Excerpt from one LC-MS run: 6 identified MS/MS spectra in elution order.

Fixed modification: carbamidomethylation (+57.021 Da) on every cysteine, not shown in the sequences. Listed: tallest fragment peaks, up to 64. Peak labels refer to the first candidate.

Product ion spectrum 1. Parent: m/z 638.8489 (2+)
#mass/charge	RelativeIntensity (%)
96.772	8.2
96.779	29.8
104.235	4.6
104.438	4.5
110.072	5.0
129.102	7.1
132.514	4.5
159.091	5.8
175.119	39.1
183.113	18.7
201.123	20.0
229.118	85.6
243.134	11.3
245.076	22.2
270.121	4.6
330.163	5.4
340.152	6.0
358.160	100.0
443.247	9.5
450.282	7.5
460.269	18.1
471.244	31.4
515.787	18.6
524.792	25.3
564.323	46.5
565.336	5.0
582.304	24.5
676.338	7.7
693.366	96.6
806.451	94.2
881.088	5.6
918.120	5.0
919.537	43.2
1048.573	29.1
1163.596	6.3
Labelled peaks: y1 (175.119) | y3 (450.282) | y4 (564.323) | y5 (693.366) | y6 (806.451) | y7 (919.537) | y7++ (460.269) | y8 (1048.573) | y8++ (524.792) | y9 (1163.596) | y9++ (582.304) | b2 (229.118) | b3 (358.160) | b4 (471.244) | y5-NH3 (676.338) | y8-H2O++ (515.787) | b3-H2O (340.152) | a2 (201.123) | a3 (330.163) | a4 (443.247) | internal-EL (243.134) | internal-DE (245.076)
Hits: {"LDELLENFKR": 0.99}
PTMs: none; Calculated monoisotopic mass: 1275.6823 Da; Share of listed intensity explained: 87%; Measured neutral mass: 1275.683 Da; Order taken from the database: F8-K9

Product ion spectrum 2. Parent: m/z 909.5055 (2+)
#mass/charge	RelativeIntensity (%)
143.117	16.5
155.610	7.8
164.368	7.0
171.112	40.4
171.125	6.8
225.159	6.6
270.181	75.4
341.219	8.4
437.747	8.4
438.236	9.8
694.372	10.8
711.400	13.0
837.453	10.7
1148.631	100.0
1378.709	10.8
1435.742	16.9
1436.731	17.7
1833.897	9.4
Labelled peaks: y3 (438.236) | y7 (837.453) | y10 (1148.631) | y12 (1378.709) | y13 (1435.742) | b2 (171.112) | b3 (270.181) | a2 (143.117)
Hits: {"AVVLGTEPTIQSAIYQK": 0.90}
PTMs: none; Calculated monoisotopic mass: 1816.9935 Da; Share of listed intensity explained: 75%; Measured neutral mass: 1816.996 Da; Order taken from the database: A1-V2, T6-E7, P8-I10, Q11-I14, Y15-K17

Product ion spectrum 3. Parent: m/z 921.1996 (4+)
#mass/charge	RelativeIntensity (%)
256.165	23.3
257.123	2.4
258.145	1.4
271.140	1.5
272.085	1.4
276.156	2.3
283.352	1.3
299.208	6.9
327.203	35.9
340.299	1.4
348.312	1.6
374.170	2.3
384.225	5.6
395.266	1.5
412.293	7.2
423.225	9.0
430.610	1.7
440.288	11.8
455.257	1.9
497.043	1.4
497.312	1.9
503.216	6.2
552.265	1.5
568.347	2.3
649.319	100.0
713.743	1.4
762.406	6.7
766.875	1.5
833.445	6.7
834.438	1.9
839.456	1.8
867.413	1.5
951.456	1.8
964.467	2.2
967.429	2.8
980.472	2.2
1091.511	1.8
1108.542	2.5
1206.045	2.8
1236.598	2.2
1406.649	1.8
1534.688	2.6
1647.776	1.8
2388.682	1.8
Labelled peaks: y2 (276.156) | y3 (423.225) | y4 (552.265) | y5 (649.319) | y6 (762.406) | y7 (833.445) | y8 (980.472) | y9 (1108.542) | y10 (1236.598) | b3 (256.165) | b4 (327.203) | b5 (440.288) | b6 (497.312) | b7 (568.347) | b10 (839.456) | y2-H2O (258.145) | y9-NH3 (1091.511) | a4 (299.208) | a5 (412.293) | internal-QQ (257.123) | internal-PEF (374.170) | internal-PEFE (503.216)
Hits: {"AALAIGADGVMAEVHPDPSVALSDSAQQM(ox)AIPEFEK": 0.90}
PTMs: oxidation on M29; Calculated monoisotopic mass: 3680.7702 Da; Share of listed intensity explained: 85%; Measured neutral mass: 3680.769 Da; Order taken from the database: A1-L3, D8-V10, M11-A26, E35-K36

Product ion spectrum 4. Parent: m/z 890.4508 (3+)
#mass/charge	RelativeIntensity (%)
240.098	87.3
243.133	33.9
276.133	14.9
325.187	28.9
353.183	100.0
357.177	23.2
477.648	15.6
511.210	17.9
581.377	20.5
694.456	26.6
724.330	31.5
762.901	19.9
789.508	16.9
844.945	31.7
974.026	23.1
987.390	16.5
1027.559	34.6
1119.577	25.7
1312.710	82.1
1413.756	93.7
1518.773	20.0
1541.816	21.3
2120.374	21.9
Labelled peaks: y5 (581.377) | y6 (694.456) | y12 (1312.710) | y13 (1413.756) | y14 (1541.816) | y15++ (844.945) | b2 (240.098) | b3 (353.183) | b6 (724.330) | y14-NH3++ (762.901) | a3 (325.187) | internal-LE (243.133) | internal-FQ (276.133) | internal-LEN (357.177)
Hits: {"(pyro)-QQLENQGSIFQTSSDTEVLAHLIK": 0.90}
PTMs: cyclisation to pyroglutamate on the N-terminus; Calculated monoisotopic mass: 2668.3344 Da; Share of listed intensity explained: 76%; Measured neutral mass: 2668.331 Da; Order taken from the database: Q1-Q2, E4-Q6, G7-I9, S13-V18, A20-K24

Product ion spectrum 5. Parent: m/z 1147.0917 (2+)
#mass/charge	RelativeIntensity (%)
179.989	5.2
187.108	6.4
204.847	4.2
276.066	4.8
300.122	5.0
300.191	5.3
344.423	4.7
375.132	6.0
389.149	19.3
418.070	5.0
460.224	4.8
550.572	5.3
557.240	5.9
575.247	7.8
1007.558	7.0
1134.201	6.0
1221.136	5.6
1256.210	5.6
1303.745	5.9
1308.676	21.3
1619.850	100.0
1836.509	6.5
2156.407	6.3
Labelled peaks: y8 (1007.558) | y11 (1308.676) | y14 (1619.850) | b2 (187.108) | b3 (300.191) | b4 (460.224) | b5 (575.247) | b5-H2O (557.240) | internal-CD (276.066) | internal-CDV (375.132) | internal-ICD (389.149)
Hits: {"SVICDVPTLSDVYTINEVLR": 0.90}
PTMs: only the fixed ones; Calculated monoisotopic mass: 2292.1671 Da; Share of listed intensity explained: 74%; Measured neutral mass: 2292.169 Da; Order taken from the database: S1-V2, P7-L9, S10-V12, Y13-R20

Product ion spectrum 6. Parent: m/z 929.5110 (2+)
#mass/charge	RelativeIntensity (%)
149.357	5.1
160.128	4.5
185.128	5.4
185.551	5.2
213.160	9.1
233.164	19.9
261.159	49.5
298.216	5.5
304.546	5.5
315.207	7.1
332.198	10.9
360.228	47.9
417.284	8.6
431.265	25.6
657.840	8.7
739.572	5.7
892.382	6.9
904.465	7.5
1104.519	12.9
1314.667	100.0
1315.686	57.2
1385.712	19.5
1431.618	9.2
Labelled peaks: y7 (904.465) | y11 (1314.667) | y11++ (657.840) | y12 (1385.712) | b2 (261.159) | b3 (360.228) | a2 (233.164) | internal-LA (185.128) | internal-VL (213.160) | internal-FVLA (431.265)
Hits: {"LFVLAPLAEICQQVEK": 0.90}
PTMs: only the fixed ones; Calculated monoisotopic mass: 1857.0070 Da; Share of listed intensity explained: 67%; Measured neutral mass: 1857.007 Da; Order taken from the database: L1-F2, P6-E9, I10-K16

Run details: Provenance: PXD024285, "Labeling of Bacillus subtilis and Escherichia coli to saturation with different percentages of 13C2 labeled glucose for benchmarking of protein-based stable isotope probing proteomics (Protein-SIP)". Species in the dataset: Escherichia coli and Bacillus subtilis subsp. subtilis 6051-HGW. Sample conditions: strain: ATCC 6051; material: cells; medium: Bacillus minimal medium with glucose; treatment: glucose-2-13C labeling; dose: 0% 13C2 glucose (natural abundance). The sample was digested using trypsin. Precursors were fragmented using HCD; instrument: Q Exactive Plus.